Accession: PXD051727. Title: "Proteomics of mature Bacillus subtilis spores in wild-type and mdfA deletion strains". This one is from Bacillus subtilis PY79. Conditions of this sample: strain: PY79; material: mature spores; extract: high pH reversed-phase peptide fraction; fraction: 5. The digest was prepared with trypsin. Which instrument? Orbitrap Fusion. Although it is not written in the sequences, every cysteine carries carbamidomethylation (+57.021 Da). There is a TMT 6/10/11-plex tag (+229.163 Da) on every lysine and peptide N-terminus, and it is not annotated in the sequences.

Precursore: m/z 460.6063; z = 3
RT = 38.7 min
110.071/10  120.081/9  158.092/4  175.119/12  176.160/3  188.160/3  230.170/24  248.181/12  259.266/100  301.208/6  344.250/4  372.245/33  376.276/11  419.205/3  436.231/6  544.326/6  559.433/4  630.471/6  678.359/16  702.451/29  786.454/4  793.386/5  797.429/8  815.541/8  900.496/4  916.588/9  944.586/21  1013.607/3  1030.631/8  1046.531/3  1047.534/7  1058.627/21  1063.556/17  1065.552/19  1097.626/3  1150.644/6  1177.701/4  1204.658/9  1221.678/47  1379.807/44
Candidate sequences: {"KDLENFR": "secure"}
Formula: C56[13C]8H104N14[15N]2O17
Matched intensity: 41%
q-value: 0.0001
Organism: Bacillus subtilis
Measured neutral mass: 1378.797 Da
Residues whose order the peaks leave open: none
Ions assigned: 120.081 imm. F | 158.092 y1-NH3 | 175.119 y1 | 230.170 whole tag | 419.205 y3-NH3 | 436.231 y3 | 559.433 a1 | 678.359 y5 | 702.451 b2 | 793.386 y6 | 815.541 b3 | 916.588 a4 | 944.586 b4 | 1030.631 a5 | 1058.627 b5 | 1379.807 precursor